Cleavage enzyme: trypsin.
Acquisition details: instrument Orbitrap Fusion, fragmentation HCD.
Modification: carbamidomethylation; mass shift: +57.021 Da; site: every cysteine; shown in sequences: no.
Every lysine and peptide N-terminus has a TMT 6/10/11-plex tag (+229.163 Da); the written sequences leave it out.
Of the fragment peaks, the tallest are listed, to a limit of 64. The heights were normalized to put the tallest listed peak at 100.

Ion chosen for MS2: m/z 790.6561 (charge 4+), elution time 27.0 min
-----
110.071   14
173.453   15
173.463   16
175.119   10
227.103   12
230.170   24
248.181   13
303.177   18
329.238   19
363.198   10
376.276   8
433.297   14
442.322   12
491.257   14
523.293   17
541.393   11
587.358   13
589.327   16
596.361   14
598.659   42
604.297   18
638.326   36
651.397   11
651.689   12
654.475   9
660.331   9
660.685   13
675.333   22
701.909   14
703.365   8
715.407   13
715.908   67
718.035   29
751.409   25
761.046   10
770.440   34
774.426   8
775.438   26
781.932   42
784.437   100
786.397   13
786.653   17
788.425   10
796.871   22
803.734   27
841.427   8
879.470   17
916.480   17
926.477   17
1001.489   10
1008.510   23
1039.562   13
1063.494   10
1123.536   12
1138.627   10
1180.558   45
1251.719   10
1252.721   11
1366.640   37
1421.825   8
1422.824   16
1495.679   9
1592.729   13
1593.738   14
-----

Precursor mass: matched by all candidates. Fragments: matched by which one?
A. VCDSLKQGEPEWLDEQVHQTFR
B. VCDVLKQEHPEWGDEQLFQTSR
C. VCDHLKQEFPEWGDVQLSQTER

Answer B: VCDVLKQEHPEWGDEQLFQTSR.

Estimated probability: 99%
Fragment ions: 110.071 (immonium H), 175.119 (y1), 227.103 (internal PE), 230.170 (whole tag), 329.238 (b1), 363.198 (y3), 491.257 (y4), 523.293 (b9+++), 587.358 (b6++), 598.659 (b11+++), 604.297 (b3), 638.326 (y5), 660.685 (b12+++), 703.365 (b4), 715.908 (b8++), 718.035 (b14+++), 751.409 (y6), 761.046 (b15+++), 775.438 (b9-H2O++), 784.437 (b9++), 786.397 (precursor-NH3++++), 786.653 (precursor-NH3++++ iso1), 796.871 (y13++), 803.734 (b16+++), 841.427 (b17+++), 879.470 (y7), 1008.510 (y8), 1123.536 (y9), 1180.558 (y10), 1366.640 (y11), 1495.679 (y12), 1592.729 (y13), 1593.738 (y13 iso1)